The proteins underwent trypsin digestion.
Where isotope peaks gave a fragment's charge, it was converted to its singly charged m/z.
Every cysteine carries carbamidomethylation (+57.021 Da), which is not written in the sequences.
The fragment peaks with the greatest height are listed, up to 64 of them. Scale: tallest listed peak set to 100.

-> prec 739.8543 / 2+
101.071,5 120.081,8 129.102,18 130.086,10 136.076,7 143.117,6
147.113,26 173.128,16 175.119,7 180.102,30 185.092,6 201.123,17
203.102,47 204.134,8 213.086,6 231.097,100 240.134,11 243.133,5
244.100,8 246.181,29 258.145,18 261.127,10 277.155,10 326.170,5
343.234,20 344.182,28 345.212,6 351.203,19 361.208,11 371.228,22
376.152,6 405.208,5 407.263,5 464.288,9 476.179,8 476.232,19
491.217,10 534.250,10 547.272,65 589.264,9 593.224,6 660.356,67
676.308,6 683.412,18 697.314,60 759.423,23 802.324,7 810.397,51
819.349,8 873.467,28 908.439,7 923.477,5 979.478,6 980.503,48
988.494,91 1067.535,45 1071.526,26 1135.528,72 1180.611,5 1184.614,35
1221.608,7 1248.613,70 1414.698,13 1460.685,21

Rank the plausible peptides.
1) TELM[+15.9949]DNVIAN[+0.9840]DVK 0.99

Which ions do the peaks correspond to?
129.102 [y(1)-H2O] | 130.086 [y(1)-NH3] | 147.113 [y(1)] | 203.102 [a(2)] | 213.086 [b(2)-H2O] | 231.097 [b(2)] | 243.133 [int. EL] | 246.181 [y(2)] | 261.127 [int. LM[+15.9949]] | 326.170 [b(3)-H2O] | 344.182 [b(3)] | 361.208 [y(3)] | 376.152 [int. LM[+15.9949]D] | 476.179 [int. M[+15.9949]DNV] | 476.232 [y(4)] | 491.217 [b(4)] | 547.272 [y(5)] | 660.356 [y(6)] | 759.423 [y(7)] | 802.324 [b(7)-NH3] | 819.349 [b(7)] | 873.467 [y(8)] | 988.494 [y(9)] | 1071.526 [y(10)-CH4SO] | 1135.528 [y(10)] | 1184.614 [y(11)-CH4SO] | 1248.613 [y(11)]

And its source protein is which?
Uncharacterized protein LOC104239460 isoform X1 (LOC104239460, A0A1U7XZI6, Nicotiana sylvestris), residues 244 to 256; number of other genes with the same peptide: 1.

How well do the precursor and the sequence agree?
The error is -2.0 ppm relative to the theoretical m/z of 739.8558.